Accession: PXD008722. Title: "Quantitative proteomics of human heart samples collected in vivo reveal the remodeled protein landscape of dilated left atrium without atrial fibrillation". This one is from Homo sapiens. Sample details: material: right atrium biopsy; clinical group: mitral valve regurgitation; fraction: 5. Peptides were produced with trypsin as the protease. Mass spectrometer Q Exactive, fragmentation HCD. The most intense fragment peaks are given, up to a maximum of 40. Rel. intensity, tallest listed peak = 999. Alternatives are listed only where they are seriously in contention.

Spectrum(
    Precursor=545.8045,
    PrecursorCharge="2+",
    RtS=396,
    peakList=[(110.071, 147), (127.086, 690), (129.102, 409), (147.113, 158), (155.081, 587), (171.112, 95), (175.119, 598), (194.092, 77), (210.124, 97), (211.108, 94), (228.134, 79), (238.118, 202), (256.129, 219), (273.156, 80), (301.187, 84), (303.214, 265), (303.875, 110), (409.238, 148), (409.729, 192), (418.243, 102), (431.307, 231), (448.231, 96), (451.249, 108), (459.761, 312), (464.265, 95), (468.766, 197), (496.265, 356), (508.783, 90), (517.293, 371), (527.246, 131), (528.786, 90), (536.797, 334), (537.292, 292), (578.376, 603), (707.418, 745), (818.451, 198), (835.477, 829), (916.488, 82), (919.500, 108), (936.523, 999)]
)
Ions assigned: 127.086 is a2, 155.081 is b2, 175.119 is y1, 228.134 is a3, 238.118 is b3-H2O, 256.129 is b3, 303.214 is y2, 409.238 is y6-H2O++, 409.729 is y6-NH3++, 418.243 is y6++, 431.307 is y3, 459.761 is y7-H2O++, 468.766 is y7++, 508.783 is y8-NH3++, 517.293 is y8++, 536.797 is p-H2O++, 537.292 is p-NH3++, 578.376 is y4, 707.418 is y5, 818.451 is y6-NH3, 835.477 is y6, 916.488 is b8, 919.500 is y7-NH3, 936.523 is y7
Possible sequences:
* GPTQEFKKR (confidence 99%)
Molecular formula: C48H79N15O14; Bond coverage: 8 of 8; Neutral mass: 1089.594 Da; Order not fixed by the main ion series: none